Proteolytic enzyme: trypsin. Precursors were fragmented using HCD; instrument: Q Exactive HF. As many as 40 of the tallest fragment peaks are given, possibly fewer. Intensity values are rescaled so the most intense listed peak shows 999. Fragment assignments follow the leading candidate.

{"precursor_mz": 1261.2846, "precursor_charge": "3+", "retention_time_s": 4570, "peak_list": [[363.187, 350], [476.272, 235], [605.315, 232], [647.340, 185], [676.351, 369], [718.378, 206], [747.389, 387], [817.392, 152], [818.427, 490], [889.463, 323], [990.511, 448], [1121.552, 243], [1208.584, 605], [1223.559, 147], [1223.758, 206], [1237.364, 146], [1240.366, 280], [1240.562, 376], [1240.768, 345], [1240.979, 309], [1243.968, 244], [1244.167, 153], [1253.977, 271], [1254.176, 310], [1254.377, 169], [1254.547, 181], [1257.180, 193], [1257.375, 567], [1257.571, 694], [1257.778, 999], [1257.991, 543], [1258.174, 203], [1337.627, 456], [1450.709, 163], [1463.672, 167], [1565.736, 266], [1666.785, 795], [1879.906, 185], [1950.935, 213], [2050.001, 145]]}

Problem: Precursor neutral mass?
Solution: (m/z − 1.00728) × 3 = 3780.832 Da.

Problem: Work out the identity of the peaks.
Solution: y3 (363.187), y4 (476.272), y5 (605.315), y6 (676.351), y7 (747.389), y8 (818.427), y9 (889.463), y10 (990.511), y11 (1121.552), y12 (1208.584), y13 (1337.627), y14 (1450.709), y15 (1565.736), y16 (1666.785), y18 (1879.906), y19 (1950.935), y20 (2050.001), b6 (647.340), b7 (718.378), b15 (1463.672)

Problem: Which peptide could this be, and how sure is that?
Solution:
  VAFTDLATDGGNTEALGVVANVTDLESMTAAAAEITDK - secure, 99%

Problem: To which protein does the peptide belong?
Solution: Acetoacetyl-CoA reductase (phaB, P73826), residues 35 to 72.

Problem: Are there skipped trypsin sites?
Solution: Count: 0.

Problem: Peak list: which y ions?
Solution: y3, y4, y5, y6, y7, y8, y9, y10, y11, y12, y13, y14, y15, y16, y18, y19 and y20.